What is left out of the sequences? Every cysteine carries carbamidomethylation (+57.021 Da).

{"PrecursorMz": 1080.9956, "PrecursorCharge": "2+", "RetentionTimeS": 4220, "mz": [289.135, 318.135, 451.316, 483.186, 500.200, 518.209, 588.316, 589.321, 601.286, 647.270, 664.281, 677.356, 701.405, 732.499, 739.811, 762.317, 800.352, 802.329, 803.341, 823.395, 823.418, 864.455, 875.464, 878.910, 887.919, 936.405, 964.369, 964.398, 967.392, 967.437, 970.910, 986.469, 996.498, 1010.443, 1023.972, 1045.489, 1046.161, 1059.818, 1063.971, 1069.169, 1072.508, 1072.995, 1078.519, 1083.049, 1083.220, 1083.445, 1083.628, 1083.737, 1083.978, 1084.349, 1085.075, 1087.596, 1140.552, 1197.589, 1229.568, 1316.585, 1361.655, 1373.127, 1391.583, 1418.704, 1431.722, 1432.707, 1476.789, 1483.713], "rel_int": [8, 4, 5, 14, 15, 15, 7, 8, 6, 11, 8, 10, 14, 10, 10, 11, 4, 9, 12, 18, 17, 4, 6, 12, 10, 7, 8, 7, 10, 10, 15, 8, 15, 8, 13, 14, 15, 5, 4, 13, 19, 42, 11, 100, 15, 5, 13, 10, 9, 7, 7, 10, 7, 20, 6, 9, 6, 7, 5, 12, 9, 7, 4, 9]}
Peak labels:
- a3, 289.135
- y5, 588.316
- b6, 664.281
- y6, 701.405
- y7, 864.455
- y14-NH3^2+, 878.910
- a8, 936.405
- b8, 964.398
- y9, 1140.552
- y10, 1197.589
Top hit: MANAEFHYGFEYLGIQDR (45%); MANAEFHYGFEYLGLQDR (45%)

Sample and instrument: organism=Adineta vaga. Experimental condition: material: whole animal soluble protein extract. The digestion used trypsin. Instrument | timsTOF Pro.